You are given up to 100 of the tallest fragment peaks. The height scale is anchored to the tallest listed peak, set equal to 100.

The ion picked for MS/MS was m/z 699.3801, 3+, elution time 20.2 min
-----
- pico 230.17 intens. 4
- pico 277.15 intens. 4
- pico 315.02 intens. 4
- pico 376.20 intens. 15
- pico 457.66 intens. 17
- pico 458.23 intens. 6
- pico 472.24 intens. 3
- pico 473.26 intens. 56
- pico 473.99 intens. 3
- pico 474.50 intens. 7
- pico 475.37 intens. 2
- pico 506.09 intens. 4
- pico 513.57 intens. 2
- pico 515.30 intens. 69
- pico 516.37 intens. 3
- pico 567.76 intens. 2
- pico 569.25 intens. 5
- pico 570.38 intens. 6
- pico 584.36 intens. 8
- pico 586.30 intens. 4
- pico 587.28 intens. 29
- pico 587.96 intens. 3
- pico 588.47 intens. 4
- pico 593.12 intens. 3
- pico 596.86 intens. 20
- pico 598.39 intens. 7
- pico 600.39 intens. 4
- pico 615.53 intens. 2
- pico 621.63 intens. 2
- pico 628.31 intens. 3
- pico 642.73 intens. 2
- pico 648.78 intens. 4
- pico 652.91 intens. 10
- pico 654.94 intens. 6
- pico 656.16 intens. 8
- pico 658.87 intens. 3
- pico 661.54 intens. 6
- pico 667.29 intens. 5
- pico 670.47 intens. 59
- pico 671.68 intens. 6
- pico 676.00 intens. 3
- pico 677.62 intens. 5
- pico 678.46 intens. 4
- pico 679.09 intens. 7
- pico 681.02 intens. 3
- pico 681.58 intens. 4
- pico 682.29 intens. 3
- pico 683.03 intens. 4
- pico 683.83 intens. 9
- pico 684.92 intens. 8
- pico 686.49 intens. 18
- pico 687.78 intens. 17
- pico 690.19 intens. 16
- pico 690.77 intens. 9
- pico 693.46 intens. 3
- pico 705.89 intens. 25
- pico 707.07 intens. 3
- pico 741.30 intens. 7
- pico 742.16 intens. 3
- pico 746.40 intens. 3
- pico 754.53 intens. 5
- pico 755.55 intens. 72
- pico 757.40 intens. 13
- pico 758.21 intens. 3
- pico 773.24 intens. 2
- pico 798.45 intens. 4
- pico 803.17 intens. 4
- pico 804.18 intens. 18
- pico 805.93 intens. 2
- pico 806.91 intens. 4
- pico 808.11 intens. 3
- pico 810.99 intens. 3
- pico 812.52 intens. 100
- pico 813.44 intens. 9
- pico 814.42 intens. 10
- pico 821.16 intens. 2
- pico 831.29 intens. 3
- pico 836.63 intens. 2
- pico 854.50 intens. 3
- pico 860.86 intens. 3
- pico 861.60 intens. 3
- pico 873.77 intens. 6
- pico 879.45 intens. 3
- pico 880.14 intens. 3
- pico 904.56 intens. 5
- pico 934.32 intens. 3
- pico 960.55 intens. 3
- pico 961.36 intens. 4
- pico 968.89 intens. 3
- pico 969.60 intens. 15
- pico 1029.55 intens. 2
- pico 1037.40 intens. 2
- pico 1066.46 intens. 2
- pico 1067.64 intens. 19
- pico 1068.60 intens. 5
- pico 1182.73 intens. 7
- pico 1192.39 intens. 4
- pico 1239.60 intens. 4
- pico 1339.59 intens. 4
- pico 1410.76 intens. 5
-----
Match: (+229.16)-RLENGDDYFAVNPK(+229.16) (firm, 99%)
Theoretical neutral mass: 2095.1104 Da | Bonds covered: 9 of 13 | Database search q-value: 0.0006 | Source protein: Glutathione S-transferase GstA (gstA, P0A9D3) | Protein positions: 36-49 | Species: Escherichia coli | Measured neutral mass: 2095.118 Da
Peak labels: y1 at 376.20; b6(2+) at 457.66; y2 at 473.26; b7(2+) at 515.30; y3-H2O at 569.25; y3 at 587.28; b8(2+) at 596.86; a3 at 600.39; b3 at 628.31; b9(2+) at 670.47; y4 at 686.49; b10(2+) at 705.89; b11(2+) at 755.55; y5 at 757.40; y5+i at 758.21; b12(2+) at 812.52; b13(2+) at 860.86; y6 at 904.56; b7 at 1029.55; y7 at 1067.64; y7+i at 1068.60; b9 at 1339.59; b10 at 1410.76

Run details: Species sampled: Escherichia coli. Sample conditions: strain: DH5-alpha; material: cell lysate digest; medium: LB broth. Protease used: trypsin. The measurements used Orbitrap Fusion as the mass spectrometer and CID for fragmentation. Low-resolution MS/MS; allow 0.5 m/z on fragment masses.